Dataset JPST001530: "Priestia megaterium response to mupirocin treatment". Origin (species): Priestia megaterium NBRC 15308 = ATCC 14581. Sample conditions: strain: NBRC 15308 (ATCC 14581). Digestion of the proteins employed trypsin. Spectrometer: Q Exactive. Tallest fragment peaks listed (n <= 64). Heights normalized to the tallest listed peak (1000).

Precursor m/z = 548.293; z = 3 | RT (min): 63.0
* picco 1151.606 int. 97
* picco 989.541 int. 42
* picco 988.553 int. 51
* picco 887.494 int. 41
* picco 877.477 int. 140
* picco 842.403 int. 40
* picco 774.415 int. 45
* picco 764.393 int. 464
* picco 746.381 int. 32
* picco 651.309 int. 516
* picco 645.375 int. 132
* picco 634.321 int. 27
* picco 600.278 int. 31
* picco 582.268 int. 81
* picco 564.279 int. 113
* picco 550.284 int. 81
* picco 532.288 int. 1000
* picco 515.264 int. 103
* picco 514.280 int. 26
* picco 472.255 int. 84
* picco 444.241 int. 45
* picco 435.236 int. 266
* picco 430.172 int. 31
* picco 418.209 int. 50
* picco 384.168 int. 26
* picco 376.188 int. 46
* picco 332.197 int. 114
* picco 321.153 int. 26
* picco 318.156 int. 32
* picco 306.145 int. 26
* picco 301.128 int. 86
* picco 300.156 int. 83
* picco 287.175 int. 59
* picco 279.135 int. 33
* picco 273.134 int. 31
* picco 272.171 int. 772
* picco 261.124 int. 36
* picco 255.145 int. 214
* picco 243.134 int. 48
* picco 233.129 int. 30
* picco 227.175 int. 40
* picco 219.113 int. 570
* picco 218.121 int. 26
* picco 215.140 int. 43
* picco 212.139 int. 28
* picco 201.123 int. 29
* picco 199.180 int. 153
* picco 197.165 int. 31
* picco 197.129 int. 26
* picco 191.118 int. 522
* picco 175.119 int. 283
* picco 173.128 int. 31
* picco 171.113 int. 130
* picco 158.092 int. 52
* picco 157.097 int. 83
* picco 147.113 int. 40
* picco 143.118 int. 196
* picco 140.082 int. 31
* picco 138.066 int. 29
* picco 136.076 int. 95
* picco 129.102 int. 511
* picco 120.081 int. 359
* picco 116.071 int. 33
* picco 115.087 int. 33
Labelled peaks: a2 = 129.102; imm Y = 136.076; b2 = 157.097; y1-NH3 = 158.092; y1 = 175.119; y3 2+ = 218.121; y2-NH3 = 321.153; y3-NH3 = 418.209; y3 = 435.236; y4-H2O = 514.280; y4-NH3 = 515.264; y4 = 532.288; int(PTHYT) = 600.278; y5 = 645.375; y6 = 774.415; y7 = 887.494; y8 = 988.553; y9 = 1151.606
Peptide call: GVPTHYTLELPPYR
Estimated confidence: 99%
PTMs: none; Elemental formula: C77H115N19O21; Calculated monoisotopic mass: 1641.8515 Da; Bonds covered: 9 of 13; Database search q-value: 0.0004; Protein: Nucleoside recognition family protein (BG04_421, A0A0B6AUB3); Residues: 277-290; Organism: Priestia megaterium; Neutral mass: 1641.857 Da; Order not fixed by the main ion series: G1-V2, P3-H5, P12-Y13